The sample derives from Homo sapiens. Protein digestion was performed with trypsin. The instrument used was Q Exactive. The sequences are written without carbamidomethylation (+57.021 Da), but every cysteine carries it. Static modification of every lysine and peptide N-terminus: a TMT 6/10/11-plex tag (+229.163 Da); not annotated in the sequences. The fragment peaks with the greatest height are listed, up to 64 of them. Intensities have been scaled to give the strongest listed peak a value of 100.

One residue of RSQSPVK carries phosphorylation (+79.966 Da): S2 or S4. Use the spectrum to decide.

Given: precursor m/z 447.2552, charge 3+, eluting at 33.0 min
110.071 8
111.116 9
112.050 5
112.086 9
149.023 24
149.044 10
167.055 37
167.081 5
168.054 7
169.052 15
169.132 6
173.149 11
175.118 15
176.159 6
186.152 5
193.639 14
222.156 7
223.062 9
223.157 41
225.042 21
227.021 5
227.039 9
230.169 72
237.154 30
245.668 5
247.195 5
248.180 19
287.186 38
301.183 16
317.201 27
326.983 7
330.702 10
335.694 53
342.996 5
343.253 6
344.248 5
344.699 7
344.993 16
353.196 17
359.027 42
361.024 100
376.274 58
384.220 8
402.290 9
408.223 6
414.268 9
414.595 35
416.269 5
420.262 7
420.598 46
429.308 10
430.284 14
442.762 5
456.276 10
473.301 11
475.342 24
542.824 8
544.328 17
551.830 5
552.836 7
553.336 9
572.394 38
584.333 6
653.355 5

A fit to b2²⁺ at 237.154, b3²⁺ at 301.183 and b2 at 473.301 is obtained with S4 and not with S2. RSQS[Phospho]PVK, modified at S4.

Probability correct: 0.99
Fragment annotation: Imm-R-NH3 at 112.09, b1²⁺ at 193.64, cleaved tag at 230.17, b2²⁺ at 237.15, b3²⁺ at 301.18, b4-H3PO4²⁺ at 335.69, y1 at 376.27, b5-H3PO4²⁺ at 384.22, precursor-H3PO4³⁺ at 414.60, b2-NH3 at 456.28, b2 at 473.30, y2 at 475.34, y3 at 572.39, b3-NH3 at 584.33